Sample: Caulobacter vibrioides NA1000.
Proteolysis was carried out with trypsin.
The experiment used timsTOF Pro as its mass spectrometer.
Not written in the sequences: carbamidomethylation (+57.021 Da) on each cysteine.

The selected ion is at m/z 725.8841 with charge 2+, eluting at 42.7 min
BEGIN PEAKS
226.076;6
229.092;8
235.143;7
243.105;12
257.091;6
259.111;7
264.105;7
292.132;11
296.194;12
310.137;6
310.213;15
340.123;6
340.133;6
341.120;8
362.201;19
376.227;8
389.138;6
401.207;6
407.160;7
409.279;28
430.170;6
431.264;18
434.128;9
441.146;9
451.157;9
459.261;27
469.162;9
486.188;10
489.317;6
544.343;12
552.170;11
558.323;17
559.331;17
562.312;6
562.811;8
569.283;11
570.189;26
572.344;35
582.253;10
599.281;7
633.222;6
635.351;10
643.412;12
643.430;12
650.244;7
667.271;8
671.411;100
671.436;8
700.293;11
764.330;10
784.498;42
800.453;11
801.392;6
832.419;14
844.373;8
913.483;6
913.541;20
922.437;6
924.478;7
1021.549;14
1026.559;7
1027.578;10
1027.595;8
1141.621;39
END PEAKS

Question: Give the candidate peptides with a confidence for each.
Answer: LPVVYVIENNQY [firm]

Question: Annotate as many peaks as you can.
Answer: y2 (310.137) | b3 (310.213) | y3-NH3 (407.160) | b4 (409.279) | int PVVY (459.261) | b5 (572.344) | y5-NH3 (650.244) | y5 (667.271) | b6 (671.411) | b7 (784.498) | b8 (913.541) | b9 (1027.578) | b10 (1141.621)

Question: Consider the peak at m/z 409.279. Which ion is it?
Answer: m/z 409.279 is due to b4, that is, the first 4 residues (LPVV), charge 1+.

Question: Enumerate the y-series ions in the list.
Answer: y2 and y5.

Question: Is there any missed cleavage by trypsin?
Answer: No site was missed.

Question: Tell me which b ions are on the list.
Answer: b3, b4, b5, b6, b7, b8, b9 and b10.